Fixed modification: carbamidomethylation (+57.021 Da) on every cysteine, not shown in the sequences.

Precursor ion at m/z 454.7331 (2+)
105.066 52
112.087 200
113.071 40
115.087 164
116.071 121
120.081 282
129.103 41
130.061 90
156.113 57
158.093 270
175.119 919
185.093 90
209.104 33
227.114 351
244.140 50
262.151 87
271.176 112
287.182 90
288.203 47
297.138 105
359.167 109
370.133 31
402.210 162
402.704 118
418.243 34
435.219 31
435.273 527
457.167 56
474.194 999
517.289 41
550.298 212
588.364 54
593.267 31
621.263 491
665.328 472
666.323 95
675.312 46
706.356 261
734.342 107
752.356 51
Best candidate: SRDDFLR
Reliability: very strong
Lower-ranked matches: n/a
Modified residues: none
Molecular formula: C38H61N13O13
Theoretical neutral mass: 907.4512 Da
Precursor mass error: +0.5 ppm
Share of listed intensity explained: 81%
Backbone bonds with an ion: 5 of 6
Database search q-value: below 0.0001
Organism: Neurospora crassa
Observed mass: 907.452 Da
Identified fragments: 112.087 imm(R-17), 120.081 imm(F), 158.093 y1-17, 175.119 y1, 227.114 b2-17, 244.140 b2, 271.176 y2-17, 288.203 y2, 359.167 b3, 402.210 y6-18^2+, 402.704 y6-17^2+, 418.243 y3-17, 435.273 y3, 457.167 b4-17, 474.194 b4, 550.298 y4, 593.267 a5, 621.263 b5, 665.328 y5, 706.356 a6, 734.342 b6

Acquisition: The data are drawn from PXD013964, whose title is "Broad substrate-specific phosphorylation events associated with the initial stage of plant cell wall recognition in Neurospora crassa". In terms of species, the sample is from Neurospora crassa. Sample details: strain: FGSC 2489; genotype: wild type; medium: Vogel's salts, pre-grown on 2% sucrose; treatment: D-galacturonic acid + L-rhamnose; dose: 1 mM each; time: 2 minute. Protease for the digest: trypsin. Spectrometer: Q Exactive.